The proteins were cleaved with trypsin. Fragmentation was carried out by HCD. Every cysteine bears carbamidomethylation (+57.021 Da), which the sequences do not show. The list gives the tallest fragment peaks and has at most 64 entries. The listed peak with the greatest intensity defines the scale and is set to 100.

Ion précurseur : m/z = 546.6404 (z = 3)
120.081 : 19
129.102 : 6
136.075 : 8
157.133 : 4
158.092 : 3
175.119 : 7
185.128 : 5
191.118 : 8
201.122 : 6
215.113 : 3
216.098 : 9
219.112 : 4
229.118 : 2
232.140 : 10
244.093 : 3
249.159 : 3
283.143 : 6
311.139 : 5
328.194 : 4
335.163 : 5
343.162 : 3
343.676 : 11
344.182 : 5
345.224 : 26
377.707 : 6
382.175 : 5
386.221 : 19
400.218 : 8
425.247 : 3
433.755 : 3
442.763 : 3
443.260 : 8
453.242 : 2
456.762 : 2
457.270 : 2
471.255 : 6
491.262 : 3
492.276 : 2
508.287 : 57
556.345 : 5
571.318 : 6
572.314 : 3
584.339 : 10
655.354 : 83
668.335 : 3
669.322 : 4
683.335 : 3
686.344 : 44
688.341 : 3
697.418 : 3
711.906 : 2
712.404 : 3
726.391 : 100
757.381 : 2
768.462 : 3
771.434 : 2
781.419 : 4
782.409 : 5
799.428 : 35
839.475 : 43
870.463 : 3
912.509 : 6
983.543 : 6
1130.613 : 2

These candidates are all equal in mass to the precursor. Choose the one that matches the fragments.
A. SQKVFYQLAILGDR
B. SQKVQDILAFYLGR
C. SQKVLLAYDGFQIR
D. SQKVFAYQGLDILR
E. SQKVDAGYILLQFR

The answer is SQKVQDILAFYLGR, option B. Matched fragment ions of the b and y series: 4 for A, 20 for B, 5 for C, 4 for D and 6 for E.

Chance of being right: 99%
Explained peaks: imm(F) at 120.08; imm(Y) at 136.08; internal LA-CO at 157.13; y1-NH3+ at 158.09; y1+ at 175.12; internal LA at 185.13; internal AF-CO at 191.12; internal DI-CO at 201.12; y2-NH3+ at 215.11; b2+ at 216.10; internal AF at 219.11; internal DI at 229.12; y2+ at 232.14; internal QD at 244.09; internal FY-CO at 283.14; internal FY at 311.14; y3-NH3+ at 328.19; b6-NH3++ at 335.16; internal VQD at 343.16; b6++ at 343.68; y3+ at 345.22; internal AFY at 382.18; b7++ at 400.22; b4-H2O+ at 425.25; b4+ at 443.26; b8++ at 456.76; internal KVQD at 471.26; y4-NH3+ at 491.26; b9++ at 492.28; y4+ at 508.29; b5+ at 571.32; y5+ at 655.35; b6-H2O+ at 668.34; b6-NH3+ at 669.32; b6+ at 686.34; y12++ at 711.91; y12++ M+1 at 712.40; y6+ at 726.39; a7+ at 771.43; b7-H2O+ at 781.42; b7-NH3+ at 782.41; b7+ at 799.43; y7+ at 839.48; b8+ at 912.51; b9+ at 983.54; b10+ at 1130.61